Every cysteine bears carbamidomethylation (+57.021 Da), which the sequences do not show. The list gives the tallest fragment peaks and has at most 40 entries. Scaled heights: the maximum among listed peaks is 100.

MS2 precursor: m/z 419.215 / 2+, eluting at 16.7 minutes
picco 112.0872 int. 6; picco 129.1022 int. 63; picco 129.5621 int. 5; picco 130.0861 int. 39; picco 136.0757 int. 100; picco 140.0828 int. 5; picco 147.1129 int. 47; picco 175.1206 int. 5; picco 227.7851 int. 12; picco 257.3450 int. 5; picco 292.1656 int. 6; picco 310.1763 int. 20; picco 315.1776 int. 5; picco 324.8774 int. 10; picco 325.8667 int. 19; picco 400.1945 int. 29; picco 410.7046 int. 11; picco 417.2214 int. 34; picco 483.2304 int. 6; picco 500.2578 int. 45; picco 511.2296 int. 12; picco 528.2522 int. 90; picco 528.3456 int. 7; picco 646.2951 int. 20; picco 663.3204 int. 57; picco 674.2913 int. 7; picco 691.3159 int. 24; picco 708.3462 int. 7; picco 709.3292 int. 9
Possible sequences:
#1 REGGQYK [0.80]
#2 something else [0.20]
Neutral mass: 836.415 Da
Peak identities: 147.11 y1; 310.18 y2; 400.19 b4; 528.25 b5; 691.32 b6; 129.10 y1-H2O; 130.09 y1-NH3; 292.17 y2-H2O; 511.23 b5-NH3; 674.29 b6-NH3; 315.18 a3; 500.26 a5; 663.32 a6; 410.70 precursor-NH3^2; 112.09 R-NH3 immonium; 136.08 Y immonium

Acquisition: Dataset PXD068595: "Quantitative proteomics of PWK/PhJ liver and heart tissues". This one is from Mus musculus. The protein sample was treated with trypsin for digestion. The fragmentation method was HCD, and the measurements were made on Orbitrap Exploris 480.